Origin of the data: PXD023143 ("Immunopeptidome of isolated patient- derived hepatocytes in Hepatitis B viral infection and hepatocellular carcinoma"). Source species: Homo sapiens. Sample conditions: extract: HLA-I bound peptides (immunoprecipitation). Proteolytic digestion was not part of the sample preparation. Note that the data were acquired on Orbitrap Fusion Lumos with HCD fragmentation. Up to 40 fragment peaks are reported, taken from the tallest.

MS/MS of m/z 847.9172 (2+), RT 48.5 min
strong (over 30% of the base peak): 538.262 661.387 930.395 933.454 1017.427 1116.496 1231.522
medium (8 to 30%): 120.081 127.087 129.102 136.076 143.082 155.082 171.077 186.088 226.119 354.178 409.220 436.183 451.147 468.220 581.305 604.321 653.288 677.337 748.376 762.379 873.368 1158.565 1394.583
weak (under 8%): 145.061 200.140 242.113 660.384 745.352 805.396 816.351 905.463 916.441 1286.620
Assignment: GQAPHLGSGQPQQNLY
Confidence: confident
Elemental formula: C73H111N23O24
Calculated mass: 1693.8172 Da
Matched intensity: 26%
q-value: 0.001
Organism: Homo sapiens
Peak identities:
mz,ion
136.08,Y immonium
186.09,b(2)+
354.18,b(4)+
468.22,PQQN internal
581.31,PQQNL internal
604.32,b(6)+
745.35,y(6)-NH3+
748.38,b(8)+
762.38,y(6)+
805.40,b(9)+
905.46,a(10)+
933.45,b(10)+
1158.57,b(12)+
1286.62,b(13)+